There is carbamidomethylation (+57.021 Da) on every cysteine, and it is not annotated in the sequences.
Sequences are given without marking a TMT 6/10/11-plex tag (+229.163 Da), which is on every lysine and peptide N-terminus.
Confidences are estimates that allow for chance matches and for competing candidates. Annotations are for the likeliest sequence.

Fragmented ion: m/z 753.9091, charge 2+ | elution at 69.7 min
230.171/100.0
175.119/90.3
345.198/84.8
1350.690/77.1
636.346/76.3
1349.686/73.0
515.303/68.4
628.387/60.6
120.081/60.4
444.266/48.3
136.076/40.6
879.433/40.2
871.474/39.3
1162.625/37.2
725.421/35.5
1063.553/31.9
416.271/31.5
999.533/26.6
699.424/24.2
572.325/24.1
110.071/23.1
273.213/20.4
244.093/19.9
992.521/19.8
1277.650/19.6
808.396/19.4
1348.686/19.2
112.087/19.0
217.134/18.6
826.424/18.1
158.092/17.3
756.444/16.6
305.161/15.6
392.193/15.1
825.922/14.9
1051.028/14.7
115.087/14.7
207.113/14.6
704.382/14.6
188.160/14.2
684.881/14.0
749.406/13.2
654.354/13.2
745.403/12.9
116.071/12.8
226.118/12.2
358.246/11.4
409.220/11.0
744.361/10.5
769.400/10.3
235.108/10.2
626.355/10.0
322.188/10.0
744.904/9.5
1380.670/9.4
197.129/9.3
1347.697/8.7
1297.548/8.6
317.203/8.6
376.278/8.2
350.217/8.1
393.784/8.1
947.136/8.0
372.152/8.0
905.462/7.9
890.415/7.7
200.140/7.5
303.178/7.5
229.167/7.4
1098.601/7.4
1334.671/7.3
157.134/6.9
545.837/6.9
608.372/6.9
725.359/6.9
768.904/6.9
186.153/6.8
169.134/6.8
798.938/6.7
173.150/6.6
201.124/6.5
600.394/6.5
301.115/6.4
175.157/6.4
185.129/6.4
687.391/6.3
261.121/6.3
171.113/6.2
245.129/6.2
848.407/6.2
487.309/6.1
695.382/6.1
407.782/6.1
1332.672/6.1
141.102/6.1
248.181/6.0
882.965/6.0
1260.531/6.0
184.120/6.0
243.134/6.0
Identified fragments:
y1 +R	175.119
y2 +F	322.188
y3 +S	409.220
y5 +QV	636.346
y7 +GD	808.396
y8 +A	879.433
y9 +I	992.521
y10 +A	1063.553
y11 +V	1162.625
b1 +D	345.198
b2 +V	444.266
b3 +A	515.303
b4 +I	628.387
b5 +A	699.424
b6 +G	756.444
b7 +D	871.474
b8 +Q	999.533
b9 +V	1098.601
y1-NH3	158.092
y2-NH3	305.161
y3-NH3	392.193
a1	317.203
a2	416.271
a3	487.309
a4	600.394
parent-H2O²⁺	744.904
parent-NH3²⁺	745.403
int(AI-CO)	157.134
int(VA)	171.113
int(AI)	185.129
int(SF-CO)	207.113
int(SF)	235.108
int(DQ)	244.093
int(GDQ)	301.115
int(AGDQ)	372.152
Imm-R-NH3	112.087
Imm-F	120.081
cleaved tag	230.171
What it could be:
  DVAIAGDQVSFR	99%
Modified residues: only the fixed ones; From protein: Iron-sulfur cluster carrier protein (Synpcc7942_1105, Q31P84); Measured neutral mass: 1505.804 Da; Order not shown by the fragments: none

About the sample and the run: This sample is of Synechococcus elongatus PCC 7942 = FACHB-805 origin. The sample: strain: PCC 7942; time: dawn; extract: insoluble pellet fraction. Digest: trypsin. The fragmentation method was HCD, and the measurements were made on Orbitrap Fusion Lumos.